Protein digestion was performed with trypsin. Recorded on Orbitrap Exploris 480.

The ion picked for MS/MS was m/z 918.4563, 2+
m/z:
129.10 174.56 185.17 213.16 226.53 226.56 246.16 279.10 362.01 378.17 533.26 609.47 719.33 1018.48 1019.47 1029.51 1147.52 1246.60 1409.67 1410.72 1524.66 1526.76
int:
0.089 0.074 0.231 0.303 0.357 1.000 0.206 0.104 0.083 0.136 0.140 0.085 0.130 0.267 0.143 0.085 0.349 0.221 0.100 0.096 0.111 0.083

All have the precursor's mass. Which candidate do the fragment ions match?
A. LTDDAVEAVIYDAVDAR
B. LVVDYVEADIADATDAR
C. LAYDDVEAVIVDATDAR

Candidate B, LVVDYVEADIADATDAR. Tally of matched b and y ions: 1 for A, 9 for B and 2 for C.

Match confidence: very high
Fragment matches: [(1147.52, "y11"), (213.16, "b2"), (1018.48, "y10"), (185.17, "a2"), (1246.60, "y12"), (246.16, "y2"), (533.26, "y5"), (378.17, "int. VDY"), (719.33, "y7"), (1524.66, "y14"), (279.10, "int. DY"), (1409.67, "y13")]